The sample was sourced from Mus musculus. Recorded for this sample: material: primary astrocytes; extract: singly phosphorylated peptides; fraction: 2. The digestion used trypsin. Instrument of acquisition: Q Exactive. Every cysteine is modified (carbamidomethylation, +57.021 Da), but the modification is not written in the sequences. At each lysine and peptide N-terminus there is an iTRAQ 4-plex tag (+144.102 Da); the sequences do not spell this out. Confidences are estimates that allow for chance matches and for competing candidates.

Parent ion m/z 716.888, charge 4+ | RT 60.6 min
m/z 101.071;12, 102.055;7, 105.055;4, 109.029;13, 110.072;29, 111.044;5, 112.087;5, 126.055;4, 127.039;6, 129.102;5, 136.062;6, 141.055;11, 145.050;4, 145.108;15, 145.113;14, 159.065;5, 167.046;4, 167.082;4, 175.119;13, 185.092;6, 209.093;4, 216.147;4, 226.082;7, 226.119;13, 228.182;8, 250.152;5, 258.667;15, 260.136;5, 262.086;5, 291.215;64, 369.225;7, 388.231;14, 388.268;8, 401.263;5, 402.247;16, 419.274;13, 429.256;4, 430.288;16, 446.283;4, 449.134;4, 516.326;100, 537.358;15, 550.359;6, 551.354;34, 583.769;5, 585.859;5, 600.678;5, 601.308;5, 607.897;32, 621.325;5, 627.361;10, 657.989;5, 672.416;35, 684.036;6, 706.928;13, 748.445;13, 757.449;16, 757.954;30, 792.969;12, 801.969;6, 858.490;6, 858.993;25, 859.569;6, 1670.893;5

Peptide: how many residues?
Length: 20 residues.

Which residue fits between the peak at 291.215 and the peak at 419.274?
Observed 128.059, residue mass 128.059, matched to glutamine (Q).

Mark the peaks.
y1 = 291.215, y2 = 419.274, y3 = 516.326, y3^2+ = 258.667, b1 = 260.136, b4^2+ = 446.283, b6^2+ = 551.354, b7^2+ = 607.897, b8^2+ = 672.416, b11^2+ = 801.969, b12^2+ = 858.993, y2-H2O = 401.263, y2-NH3 = 402.247, y3-NH3^2+ = 250.152, y4-NH3 = 627.361, b9-H2O^2+ = 706.928, b10-H2O^2+ = 757.449, b11-H2O^2+ = 792.969, int(SP-H2O) = 167.082, int(SP) = 185.092, int(QP) = 226.119, int(NM[Oxidation]) = 262.086, imm. Q = 101.071, imm. E = 102.055, intact tag = 145.108

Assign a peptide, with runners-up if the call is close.
DKKSPLIESTANM[Oxidation]ENNQPQK (0.99)

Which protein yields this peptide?
Protein phosphatase 1 regulatory subunit 12A (Ppp1r12a, Q9DBR7), residues 296 to 315.